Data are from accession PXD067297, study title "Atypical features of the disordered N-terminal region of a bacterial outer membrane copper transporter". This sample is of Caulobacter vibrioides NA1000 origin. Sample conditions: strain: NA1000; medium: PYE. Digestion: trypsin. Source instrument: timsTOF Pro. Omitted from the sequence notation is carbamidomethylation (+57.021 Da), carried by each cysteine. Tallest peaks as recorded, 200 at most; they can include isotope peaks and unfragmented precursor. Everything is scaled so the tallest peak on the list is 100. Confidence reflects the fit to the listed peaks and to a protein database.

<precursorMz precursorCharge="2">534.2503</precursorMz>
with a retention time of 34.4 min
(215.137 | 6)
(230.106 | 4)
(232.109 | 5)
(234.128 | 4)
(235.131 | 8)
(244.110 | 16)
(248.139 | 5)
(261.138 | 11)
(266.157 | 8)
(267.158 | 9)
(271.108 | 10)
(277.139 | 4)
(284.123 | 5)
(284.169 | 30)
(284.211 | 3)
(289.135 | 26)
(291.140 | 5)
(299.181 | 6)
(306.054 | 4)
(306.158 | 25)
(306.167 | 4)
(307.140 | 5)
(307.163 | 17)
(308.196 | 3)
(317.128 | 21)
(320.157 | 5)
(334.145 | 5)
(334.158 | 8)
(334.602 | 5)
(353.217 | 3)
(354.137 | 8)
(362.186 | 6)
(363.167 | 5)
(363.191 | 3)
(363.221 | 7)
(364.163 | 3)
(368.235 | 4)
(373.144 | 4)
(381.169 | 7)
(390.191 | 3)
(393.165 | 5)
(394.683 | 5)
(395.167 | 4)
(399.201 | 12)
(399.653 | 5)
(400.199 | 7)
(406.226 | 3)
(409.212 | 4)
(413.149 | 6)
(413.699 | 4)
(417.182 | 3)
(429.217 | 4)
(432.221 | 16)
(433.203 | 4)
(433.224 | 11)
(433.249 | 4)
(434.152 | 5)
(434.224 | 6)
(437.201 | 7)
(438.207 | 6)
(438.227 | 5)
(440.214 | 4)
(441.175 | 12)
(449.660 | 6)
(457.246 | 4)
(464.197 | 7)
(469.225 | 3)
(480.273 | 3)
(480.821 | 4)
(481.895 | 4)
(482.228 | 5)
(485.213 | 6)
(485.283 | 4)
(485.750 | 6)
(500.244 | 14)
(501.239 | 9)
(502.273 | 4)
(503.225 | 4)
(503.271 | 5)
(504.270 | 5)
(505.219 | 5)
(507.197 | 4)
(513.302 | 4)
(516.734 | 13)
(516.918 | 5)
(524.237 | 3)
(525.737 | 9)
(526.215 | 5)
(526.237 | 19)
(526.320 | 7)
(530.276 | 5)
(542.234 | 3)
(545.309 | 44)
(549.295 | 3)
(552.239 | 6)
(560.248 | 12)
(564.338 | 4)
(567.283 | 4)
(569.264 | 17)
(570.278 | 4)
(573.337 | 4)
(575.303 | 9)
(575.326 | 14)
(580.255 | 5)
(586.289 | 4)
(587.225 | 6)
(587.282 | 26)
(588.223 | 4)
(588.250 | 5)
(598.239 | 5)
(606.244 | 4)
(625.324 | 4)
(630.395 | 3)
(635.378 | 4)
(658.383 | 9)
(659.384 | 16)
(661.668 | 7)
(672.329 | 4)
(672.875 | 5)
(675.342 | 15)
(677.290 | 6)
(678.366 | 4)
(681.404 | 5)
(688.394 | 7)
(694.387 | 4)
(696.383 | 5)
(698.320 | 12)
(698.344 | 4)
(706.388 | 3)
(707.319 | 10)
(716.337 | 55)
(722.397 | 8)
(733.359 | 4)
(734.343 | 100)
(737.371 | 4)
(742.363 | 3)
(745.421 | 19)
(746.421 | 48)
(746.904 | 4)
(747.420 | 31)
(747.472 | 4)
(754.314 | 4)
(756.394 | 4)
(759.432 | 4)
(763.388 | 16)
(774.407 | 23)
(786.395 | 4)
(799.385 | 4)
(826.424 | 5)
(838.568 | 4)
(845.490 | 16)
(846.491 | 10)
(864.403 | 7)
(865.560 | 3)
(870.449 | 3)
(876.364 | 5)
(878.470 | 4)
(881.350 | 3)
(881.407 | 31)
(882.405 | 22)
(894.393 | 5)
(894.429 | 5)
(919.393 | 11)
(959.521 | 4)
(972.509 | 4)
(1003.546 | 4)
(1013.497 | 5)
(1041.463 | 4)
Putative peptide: WFFSTN[Deamidated]HK - 98%
Mods: deamidation on N6; Calculated monoisotopic mass: 1066.4872 Da; Precursor error: -1.1 ppm; Explained intensity: 26%; Backbone bonds with an ion: 6 of 7; Protein match: Cytochrome c oxidase subunit 1 (coxA, A0A0H3CDH9); Species: Caulobacter vibrioides; Observed mass: 1066.486 Da
Ion assignments:
y2: 284.169
y3: 399.201
y4: 500.244
y5: 587.282
y6: 734.343
y7: 881.407
b2: 334.158
y4-H2O: 482.228
y5-H2O: 569.264
y6-H2O: 716.337
y7-NH3: 864.403
a2: 306.158
precursor-NH3(2+): 525.737
int TN[Deamidated]H: 354.137
y7+i: 882.405